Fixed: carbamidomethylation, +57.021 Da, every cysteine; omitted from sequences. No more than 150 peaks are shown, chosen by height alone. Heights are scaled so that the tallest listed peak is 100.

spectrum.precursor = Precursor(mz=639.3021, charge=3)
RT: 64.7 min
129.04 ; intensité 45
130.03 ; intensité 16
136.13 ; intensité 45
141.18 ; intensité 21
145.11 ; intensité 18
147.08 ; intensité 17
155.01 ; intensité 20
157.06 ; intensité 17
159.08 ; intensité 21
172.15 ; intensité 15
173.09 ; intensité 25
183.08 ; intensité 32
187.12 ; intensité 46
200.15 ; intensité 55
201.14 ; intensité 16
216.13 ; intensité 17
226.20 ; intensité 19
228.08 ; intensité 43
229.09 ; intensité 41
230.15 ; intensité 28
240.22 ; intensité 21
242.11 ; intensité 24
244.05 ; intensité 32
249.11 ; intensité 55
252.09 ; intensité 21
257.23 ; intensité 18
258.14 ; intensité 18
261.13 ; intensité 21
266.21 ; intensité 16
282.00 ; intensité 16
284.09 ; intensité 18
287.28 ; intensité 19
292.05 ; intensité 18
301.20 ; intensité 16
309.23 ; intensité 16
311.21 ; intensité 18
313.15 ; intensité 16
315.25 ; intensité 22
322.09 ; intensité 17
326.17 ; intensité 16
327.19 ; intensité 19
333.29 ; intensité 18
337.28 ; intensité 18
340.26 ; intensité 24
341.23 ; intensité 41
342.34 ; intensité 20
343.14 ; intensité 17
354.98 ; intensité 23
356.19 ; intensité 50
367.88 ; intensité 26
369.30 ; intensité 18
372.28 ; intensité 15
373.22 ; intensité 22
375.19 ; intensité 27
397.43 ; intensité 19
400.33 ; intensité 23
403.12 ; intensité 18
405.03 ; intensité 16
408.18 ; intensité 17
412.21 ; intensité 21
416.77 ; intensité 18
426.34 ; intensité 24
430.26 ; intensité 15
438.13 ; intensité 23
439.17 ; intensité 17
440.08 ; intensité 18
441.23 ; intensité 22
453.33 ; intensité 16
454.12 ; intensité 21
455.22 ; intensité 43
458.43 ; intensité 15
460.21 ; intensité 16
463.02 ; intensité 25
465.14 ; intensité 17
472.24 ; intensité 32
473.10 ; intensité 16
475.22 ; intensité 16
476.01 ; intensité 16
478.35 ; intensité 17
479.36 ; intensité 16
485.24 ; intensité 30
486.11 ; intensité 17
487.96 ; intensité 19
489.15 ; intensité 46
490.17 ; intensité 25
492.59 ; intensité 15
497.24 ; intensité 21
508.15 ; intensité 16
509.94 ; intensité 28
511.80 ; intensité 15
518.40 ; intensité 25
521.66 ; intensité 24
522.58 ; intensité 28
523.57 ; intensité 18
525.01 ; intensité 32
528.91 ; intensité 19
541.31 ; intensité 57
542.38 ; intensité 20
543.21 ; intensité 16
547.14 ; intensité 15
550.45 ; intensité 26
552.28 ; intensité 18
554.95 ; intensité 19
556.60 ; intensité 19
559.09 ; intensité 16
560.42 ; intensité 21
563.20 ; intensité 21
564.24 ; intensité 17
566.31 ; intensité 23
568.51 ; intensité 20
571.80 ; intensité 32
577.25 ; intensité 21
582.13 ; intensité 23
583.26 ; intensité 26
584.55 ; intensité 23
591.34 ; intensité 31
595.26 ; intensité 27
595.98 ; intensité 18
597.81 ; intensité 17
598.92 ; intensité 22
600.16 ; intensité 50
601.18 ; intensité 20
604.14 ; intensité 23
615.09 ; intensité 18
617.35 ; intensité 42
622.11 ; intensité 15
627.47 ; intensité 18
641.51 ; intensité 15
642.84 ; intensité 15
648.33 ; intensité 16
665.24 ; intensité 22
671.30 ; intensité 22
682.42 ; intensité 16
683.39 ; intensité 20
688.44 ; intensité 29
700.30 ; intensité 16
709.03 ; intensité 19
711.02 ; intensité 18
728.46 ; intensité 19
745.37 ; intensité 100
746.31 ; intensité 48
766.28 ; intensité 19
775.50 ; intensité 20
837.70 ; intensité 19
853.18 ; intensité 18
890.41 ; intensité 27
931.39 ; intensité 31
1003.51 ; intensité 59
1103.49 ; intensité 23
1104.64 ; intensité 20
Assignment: NLQEGTGLGDGEGAQNNNK, secure, 99%
Molecular formula: C75H122N26O33; Calculated monoisotopic mass: 1914.8668 Da; Mass error: +9.2 ppm; Matched intensity: 18%; Neutral mass: 1914.884 Da; Stretches of unproven order: N1-L2, G5-G7, G9-D10, G11-E12, G13-A14
Peaks accounted for: 745.37 y7; 200.15 a2; 356.19 b3; 746.31 y7 M+1; 489.15 y4; 129.04 y1-H2O; 228.08 b2; 617.35 y5; 931.39 y9; 485.24 b4; 375.19 y3; 1103.49 y11; 261.13 y2; 1104.64 y11 M+1; 552.28 y11++; 147.08 y1; 700.30 b7

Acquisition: The biological material was derived from Saccharomyces cerevisiae. Cleavage enzyme: trypsin. The experiment used Orbitrap Fusion Lumos as its mass spectrometer. MS2 resolution: low (0.5 m/z tolerance).